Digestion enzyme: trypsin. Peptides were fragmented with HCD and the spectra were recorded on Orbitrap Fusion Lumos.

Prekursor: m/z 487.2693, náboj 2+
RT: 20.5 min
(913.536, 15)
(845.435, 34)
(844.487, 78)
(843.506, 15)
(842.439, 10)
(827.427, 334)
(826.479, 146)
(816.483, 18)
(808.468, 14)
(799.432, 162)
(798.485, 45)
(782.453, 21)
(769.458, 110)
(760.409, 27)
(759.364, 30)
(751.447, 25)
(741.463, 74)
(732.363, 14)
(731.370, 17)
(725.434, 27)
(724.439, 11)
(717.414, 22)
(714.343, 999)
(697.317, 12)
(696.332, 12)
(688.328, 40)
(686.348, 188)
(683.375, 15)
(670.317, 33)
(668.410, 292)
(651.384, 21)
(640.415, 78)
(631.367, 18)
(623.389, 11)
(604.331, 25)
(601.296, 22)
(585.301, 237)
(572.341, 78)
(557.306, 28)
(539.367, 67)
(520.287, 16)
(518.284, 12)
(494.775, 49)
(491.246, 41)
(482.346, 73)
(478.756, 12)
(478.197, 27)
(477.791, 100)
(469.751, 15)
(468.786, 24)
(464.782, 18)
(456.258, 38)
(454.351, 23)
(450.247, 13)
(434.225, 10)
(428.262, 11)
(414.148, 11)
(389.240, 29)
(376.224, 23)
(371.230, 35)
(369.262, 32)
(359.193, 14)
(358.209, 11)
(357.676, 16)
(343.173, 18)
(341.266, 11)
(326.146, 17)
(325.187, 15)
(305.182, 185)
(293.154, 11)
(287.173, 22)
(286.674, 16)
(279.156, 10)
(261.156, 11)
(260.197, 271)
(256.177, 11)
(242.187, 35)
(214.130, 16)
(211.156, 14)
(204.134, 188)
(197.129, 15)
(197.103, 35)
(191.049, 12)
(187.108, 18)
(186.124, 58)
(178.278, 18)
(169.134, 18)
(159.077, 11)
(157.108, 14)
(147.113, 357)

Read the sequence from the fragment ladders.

For precursor m/z 487.2693 and charge 2+: neutral mass 972.524 Da.

Series: y; read from: C-terminus; start: water plus a proton (19.018):
y1 147.113: +128.095 = K
y2 260.197: +113.084 = L/I
y3 389.240: +129.043 = E
y4 518.284: +129.044 = E
y5 631.367: +113.083 = L/I
y6 760.409: +129.042 = E
Whole peptide (MH+) minus the last y ion: 213.12 = a gap (could be G + R, or N + V, in either order)

Starting from a proton (1.007), the b series reads from the N-terminus:
b2 214.130: +213.123 = a gap (could be G + R, or N + V, in either order)
b3 343.173: +129.043 = E
b4 456.258: +113.085 = L/I
b5 585.301: +129.043 = E
b6 714.343: +129.042 = E
b7 827.427: +113.084 = L/I
Whole peptide (MH+, less water) minus the last b ion: 128.09 = K

Reading, N- to C-terminus: [213.123 Da]ELEELK (unresolved stretches are given as masses). Any L could be I.

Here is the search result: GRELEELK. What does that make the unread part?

- GR: calculated 213.123, observed 213.123
The peptide's calculated mass is 972.524 Da.

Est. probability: 99%
Peaks accounted for: 147.113 is y1 | 260.197 is y2 | 389.240 is y3 | 518.284 is y4 | 631.367 is y5 | 760.409 is y6 | 214.130 is b2 | 343.173 is b3 | 456.258 is b4 | 585.301 is b5 | 293.154 is b5++ | 714.343 is b6 | 357.676 is b6++ | 827.427 is b7 | 242.187 is y2-H2O | 371.230 is y3-H2O | 450.247 is y7-NH3++ | 197.103 is b2-NH3 | 326.146 is b3-NH3 | 696.332 is b6-H2O | 697.317 is b6-NH3 | 428.262 is a4 | 557.306 is a5 | 686.348 is a6 | 799.432 is a7 | 478.756 is prec-NH3++
Probable second peptide in the scan: RVLLGETGK, 2+, precursor 486.80. Ions: 204.134 is y2 | 256.177 is b2 | 305.182 is y3 | 369.262 is b3 | 434.225 is y4 | 482.346 is b4 | 491.246 is y5 | 539.367 is b5 | 604.331 is y6 | 668.410 is b6 | 717.414 is y7 | 769.458 is b7 | 816.483 is y8 | 826.479 is b8